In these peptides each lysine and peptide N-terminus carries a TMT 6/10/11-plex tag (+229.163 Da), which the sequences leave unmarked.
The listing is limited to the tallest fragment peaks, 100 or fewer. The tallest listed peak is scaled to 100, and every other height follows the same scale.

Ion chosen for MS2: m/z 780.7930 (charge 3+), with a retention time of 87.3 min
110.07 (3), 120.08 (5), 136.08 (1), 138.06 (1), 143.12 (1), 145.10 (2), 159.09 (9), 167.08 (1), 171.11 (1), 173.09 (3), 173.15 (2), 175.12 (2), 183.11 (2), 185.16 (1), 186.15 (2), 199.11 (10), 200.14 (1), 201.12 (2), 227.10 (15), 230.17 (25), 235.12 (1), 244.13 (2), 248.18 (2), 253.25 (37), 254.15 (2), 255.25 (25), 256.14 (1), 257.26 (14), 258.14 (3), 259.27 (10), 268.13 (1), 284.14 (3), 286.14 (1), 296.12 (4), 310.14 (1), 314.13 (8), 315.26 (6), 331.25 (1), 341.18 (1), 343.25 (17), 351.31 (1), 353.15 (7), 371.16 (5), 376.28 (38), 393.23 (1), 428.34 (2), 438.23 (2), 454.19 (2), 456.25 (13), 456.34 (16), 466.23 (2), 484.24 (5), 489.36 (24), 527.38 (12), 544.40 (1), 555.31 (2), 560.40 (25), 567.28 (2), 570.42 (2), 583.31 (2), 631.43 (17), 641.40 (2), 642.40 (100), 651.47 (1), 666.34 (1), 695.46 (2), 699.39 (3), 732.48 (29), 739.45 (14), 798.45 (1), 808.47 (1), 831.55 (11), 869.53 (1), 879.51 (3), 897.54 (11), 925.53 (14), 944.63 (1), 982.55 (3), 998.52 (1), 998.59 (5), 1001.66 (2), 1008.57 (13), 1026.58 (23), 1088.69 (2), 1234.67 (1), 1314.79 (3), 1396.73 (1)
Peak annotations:
y1 376.28
y2 489.36
y3 560.40
y4 631.43
y5 732.48
y6 831.55
y7 944.63
y8 1001.66
y9 1088.69
y11 1314.79
b1 343.25
b2 456.34
b3 527.38
b4 642.40
b5 739.45
b6 925.53
b7 1026.58
b11 1396.73
b7-H2O 1008.57
b9-H2O 1234.67
a1 315.26
a2 428.34
a6 897.54
a7 998.59
int GL-CO 143.12
int TA-CO 145.10
int GL 171.11
int TA 173.09
int VT-H2O 183.11
int TP 199.11
int VT 201.12
int PE 227.10
int TAA 244.13
int PW-CO 256.14
int SGL 258.14
int PW 284.14
int PES-H2O 296.12
int PES 314.13
int PESG 371.16
int PESGL 484.24
int PESGLV 583.31
immonium W 159.09
cleaved tag 230.17
ID: LLADPWTPESGLVTAALK (prob. 0.99)
Formula: C103[13C]8H180N22[15N]2O30 | Theoretical neutral mass: 2339.3506 Da | Precursor error: +2.8 ppm | Taxon: Pisum sativum | Precursor neutral mass: 2339.357 Da

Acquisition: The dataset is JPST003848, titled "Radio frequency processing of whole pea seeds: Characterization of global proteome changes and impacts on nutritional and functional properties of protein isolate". The sample originates from Lathyrus oleraceus subsp. oleraceus. Digested with trypsin. Spectra from Q Exactive.